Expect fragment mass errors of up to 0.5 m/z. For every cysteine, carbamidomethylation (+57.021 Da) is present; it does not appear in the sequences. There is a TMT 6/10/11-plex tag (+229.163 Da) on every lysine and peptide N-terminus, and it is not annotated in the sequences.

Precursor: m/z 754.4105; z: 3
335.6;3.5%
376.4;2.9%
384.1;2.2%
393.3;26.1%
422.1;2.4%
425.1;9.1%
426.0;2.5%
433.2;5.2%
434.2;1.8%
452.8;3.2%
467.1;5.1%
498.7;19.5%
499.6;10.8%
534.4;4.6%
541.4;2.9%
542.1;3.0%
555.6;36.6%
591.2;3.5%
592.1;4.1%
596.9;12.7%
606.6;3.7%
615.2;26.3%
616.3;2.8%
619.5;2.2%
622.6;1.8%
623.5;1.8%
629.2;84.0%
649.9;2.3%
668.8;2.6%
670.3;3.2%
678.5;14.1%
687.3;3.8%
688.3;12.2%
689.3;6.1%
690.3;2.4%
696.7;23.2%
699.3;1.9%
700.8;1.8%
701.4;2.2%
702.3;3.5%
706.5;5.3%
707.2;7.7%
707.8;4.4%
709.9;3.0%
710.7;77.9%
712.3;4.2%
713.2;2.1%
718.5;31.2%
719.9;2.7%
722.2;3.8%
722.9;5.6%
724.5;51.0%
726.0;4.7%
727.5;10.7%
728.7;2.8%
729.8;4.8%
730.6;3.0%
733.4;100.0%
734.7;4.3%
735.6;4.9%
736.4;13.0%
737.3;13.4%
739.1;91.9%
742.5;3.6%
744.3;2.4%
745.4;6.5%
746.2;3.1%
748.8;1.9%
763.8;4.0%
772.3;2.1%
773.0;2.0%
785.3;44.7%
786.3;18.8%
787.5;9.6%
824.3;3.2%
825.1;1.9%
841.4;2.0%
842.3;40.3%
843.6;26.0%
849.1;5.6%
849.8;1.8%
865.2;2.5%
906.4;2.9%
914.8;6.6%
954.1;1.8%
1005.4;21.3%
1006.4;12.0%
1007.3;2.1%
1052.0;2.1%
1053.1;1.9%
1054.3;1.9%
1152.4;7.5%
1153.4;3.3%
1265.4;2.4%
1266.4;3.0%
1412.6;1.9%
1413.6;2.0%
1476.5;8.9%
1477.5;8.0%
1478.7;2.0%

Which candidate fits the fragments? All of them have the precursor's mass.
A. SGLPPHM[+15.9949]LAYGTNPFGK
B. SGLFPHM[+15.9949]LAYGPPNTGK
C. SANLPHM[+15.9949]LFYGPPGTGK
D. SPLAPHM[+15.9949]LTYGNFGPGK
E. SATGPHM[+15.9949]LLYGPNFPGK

The peptide is SANLPHM[+15.9949]LFYGPPGTGK (C).

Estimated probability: 99%
Identified fragments: 739.1 [b11²⁺]; 629.2 [b9²⁺]; 710.7 [b10²⁺]; 785.3 [y6]; 842.3 [y7]; 555.6 [b8²⁺]; 615.2 [b4]; 393.3 [y6²⁺]; 1005.4 [y8]; 498.7 [b7²⁺]; 786.3 [y6+i]; 688.3 [y5]; 1006.4 [y8+i]; 425.1 [b6²⁺]; 1476.5 [b11]; 1477.5 [b11+i]; 1152.4 [y9]; 914.8 [b15²⁺]; 689.3 [y5+i]; 433.2 [y2]; 712.3 [b5]; 591.2 [y4]; 1153.4 [y9+i]; 670.3 [y5-H2O]; 616.3 [b4+i]; 713.2 [b5+i]; 1413.6 [y11+i]; 1412.6 [y11]; 434.2 [y2+i]